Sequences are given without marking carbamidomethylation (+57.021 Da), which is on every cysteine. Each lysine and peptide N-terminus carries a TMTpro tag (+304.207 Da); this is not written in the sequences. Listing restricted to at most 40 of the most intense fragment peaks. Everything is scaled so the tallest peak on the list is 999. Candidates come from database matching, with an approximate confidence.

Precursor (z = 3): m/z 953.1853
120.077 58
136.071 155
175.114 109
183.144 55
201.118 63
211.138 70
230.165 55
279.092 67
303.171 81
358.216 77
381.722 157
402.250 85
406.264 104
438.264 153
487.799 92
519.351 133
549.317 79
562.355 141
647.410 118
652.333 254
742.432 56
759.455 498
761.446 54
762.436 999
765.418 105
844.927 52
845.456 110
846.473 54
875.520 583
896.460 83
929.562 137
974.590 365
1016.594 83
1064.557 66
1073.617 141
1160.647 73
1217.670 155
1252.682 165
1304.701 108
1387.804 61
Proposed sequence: TLQDLVYDLSTSGSGSGLPLFVQR 0.99
PTMs: only the fixed ones | Elemental formula: C121[13C]7H206N30[15N]2O41 | Calculated monoisotopic mass: 2856.5194 Da | Mass error: +5.1 ppm | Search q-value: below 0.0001 | Source protein: Activin receptor type-1B (Acvr1b, Q61271) | Species: Mus musculus | Precursor neutral mass: 2856.534 Da | Order not fixed by the main ion series: Y7-D8, L9-T11, G17-L18, P19-L20, V22-R24
Fragment annotation:
120.077 58 unassigned
136.071 155 unassigned
175.114 109 unassigned
183.144 55 unassigned
201.118 63 unassigned
211.138 70 unassigned
230.165 55 unassigned
279.092 67 unassigned
303.171 81 unassigned
358.216 77 int PLF
381.722 157 unassigned
402.250 85 y3
406.264 104 b1
438.264 153 unassigned
487.799 92 unassigned
519.351 133 b2
549.317 79 y4
562.355 141 unassigned
647.410 118 b3
652.333 254 unassigned
742.432 56 y6-NH3
759.455 498 y6
761.446 54 unassigned
762.436 999 b4
765.418 105 unassigned
844.927 52 unassigned
845.456 110 unassigned
846.473 54 unassigned
875.520 583 b5
896.460 83 unassigned
929.562 137 y8
974.590 365 b6
1016.594 83 y9
1064.557 66 unassigned
1073.617 141 y10
1160.647 73 y11
1217.670 155 y12
1252.682 165 b8
1304.701 108 y13
1387.804 61 unassigned

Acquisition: Species of origin: Mus musculus. Conditions of this sample: material: medial prefrontal cortex. For digestion, trypsin was used. MS/MS acquired on Orbitrap Fusion Lumos.